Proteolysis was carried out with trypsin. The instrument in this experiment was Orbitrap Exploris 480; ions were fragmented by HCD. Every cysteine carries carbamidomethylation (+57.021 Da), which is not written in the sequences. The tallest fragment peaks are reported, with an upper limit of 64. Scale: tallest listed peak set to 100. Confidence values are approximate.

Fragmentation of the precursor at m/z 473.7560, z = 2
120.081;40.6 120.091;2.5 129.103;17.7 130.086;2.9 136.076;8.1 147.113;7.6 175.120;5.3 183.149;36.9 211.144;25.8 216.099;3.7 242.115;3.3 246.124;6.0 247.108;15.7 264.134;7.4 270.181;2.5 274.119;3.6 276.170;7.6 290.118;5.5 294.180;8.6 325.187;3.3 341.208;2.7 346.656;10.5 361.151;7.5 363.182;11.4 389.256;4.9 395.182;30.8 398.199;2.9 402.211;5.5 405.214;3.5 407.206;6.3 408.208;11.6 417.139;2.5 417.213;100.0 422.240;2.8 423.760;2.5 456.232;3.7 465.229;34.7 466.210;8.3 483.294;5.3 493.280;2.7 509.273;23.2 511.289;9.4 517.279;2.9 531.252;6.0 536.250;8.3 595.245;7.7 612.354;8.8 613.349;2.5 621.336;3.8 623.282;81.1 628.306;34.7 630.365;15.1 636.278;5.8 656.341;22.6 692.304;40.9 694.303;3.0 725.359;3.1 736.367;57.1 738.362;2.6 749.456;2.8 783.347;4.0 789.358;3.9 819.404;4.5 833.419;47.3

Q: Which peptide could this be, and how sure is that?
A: IPLSEMTR
Posterior probability: 99%

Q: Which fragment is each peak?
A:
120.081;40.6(?) 120.091;2.5(?) 129.103;17.7(?) 130.086;2.9(?) 136.076;8.1(?) 147.113;7.6(?) 175.120;5.3(y1+) 183.149;36.9(a2+) 211.144;25.8(b2+) 216.099;3.7(?) 242.115;3.3(?) 246.124;6.0(?) 247.108;15.7(?) 264.134;7.4(?) 270.181;2.5(?) 274.119;3.6(?) 276.170;7.6(y2+) 290.118;5.5(?) 294.180;8.6(?) 325.187;3.3(?) 341.208;2.7(?) 346.656;10.5(?) 361.151;7.5(?) 363.182;11.4(?) 389.256;4.9(?) 395.182;30.8(?) 398.199;2.9(?) 402.211;5.5(?) 405.214;3.5(?) 407.206;6.3(y3+) 408.208;11.6(y7-H2O++) 417.139;2.5(?) 417.213;100.0(y7++) 422.240;2.8(?) 423.760;2.5(?) 456.232;3.7(?) 465.229;34.7(?) 466.210;8.3(?) 483.294;5.3(?) 493.280;2.7(?) 509.273;23.2(?) 511.289;9.4(?) 517.279;2.9(?) 531.252;6.0(?) 536.250;8.3(y4+) 595.245;7.7(?) 612.354;8.8(?) 613.349;2.5(?) 621.336;3.8(?) 623.282;81.1(y5+) 628.306;34.7(?) 630.365;15.1(?) 636.278;5.8(?) 656.341;22.6(?) 692.304;40.9(?) 694.303;3.0(?) 725.359;3.1(?) 736.367;57.1(y6+) 738.362;2.6(?) 749.456;2.8(?) 783.347;4.0(?) 789.358;3.9(?) 819.404;4.5(?) 833.419;47.3(y7+)
Likely also present: FKIPGSPPESM[Oxidation]GR (3+), giving b3+ 389.26, y4+ 466.21, b6+ 630.37, y6+ 692.30, y7+ 789.36